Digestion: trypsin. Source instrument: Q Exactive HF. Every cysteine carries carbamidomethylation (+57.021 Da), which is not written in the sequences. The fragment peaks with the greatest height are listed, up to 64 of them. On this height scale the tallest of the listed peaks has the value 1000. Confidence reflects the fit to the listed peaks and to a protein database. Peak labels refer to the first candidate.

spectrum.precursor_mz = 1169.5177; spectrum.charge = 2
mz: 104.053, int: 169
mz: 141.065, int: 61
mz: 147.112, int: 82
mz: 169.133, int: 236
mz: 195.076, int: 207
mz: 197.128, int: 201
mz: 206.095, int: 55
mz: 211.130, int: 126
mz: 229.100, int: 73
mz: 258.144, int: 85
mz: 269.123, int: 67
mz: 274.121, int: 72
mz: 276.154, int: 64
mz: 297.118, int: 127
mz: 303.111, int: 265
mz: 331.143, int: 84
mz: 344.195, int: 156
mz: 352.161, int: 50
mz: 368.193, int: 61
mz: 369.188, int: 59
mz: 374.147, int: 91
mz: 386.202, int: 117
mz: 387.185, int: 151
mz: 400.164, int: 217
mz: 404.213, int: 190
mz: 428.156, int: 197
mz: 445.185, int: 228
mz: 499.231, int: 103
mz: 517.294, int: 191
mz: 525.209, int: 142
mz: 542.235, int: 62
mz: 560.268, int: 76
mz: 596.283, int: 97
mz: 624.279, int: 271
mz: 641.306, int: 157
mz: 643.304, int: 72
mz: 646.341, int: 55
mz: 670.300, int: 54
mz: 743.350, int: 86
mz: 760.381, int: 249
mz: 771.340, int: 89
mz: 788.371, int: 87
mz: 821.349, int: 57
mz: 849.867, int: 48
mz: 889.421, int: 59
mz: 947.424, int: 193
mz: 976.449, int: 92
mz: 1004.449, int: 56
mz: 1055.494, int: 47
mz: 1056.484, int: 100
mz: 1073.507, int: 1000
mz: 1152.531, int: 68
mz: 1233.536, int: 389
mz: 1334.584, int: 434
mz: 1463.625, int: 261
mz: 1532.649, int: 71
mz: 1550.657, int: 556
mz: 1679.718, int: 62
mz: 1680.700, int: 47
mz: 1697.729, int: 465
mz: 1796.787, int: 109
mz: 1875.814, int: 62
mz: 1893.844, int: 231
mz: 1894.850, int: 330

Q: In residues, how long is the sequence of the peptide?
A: It contains 21 residues.

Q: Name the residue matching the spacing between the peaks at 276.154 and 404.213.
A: The gap equals 128.059 and corresponds to glutamine (Q), which has a residue mass of 128.059.

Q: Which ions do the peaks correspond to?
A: 104.053: immonium M; 147.112: y1; 169.133: PV-CO internal; 197.128: PV internal; 258.144: y2-H2O; 269.123: GNP internal; 274.121: b3; 276.154: y2; 303.111: MGN internal; 331.143: b4; 344.195: PVF internal; 368.193: GNPV internal; 374.147: AMGN internal; 386.202: y3-H2O; 387.185: y3-NH3; 400.164: MGNP internal; 404.213: y3; 428.156: b5-NH3; 445.185: b5; 517.294: y4; 525.209: b6-NH3; 542.235: b6; 560.268: PVFSE internal; 624.279: b7-NH3; 641.306: b7; 646.341: y5; 670.300: PSENEI internal; 743.350: y6-NH3; 760.381: y6; 771.340: b8-NH3; 788.371: b8; 889.421: y7; 947.424: y16²⁺; 976.449: y8; 1004.449: b10; 1055.494: y9-H2O; 1056.484: y9-NH3; 1073.507: y9; 1233.536: y10; 1334.584: y11; 1463.625: y12; 1532.649: y13-H2O; 1550.657: y13; 1679.718: y14-H2O; 1680.700: y14-NH3; 1697.729: y14; 1796.787: y15; 1893.844: y16; 1894.850: y16 iso1

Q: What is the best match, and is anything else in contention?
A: AAMGNPVFSETCPSENEIQEK
Estimated confidence: 99%

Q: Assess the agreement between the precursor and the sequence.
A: The calculated m/z equals 1169.5199; accordingly, the error equals -1.9 ppm.

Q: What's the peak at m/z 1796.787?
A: The peak at m/z 1796.787 is the ion y15, which here means the last 15 residues (VFSETCPSENEIQEK), charge 1+.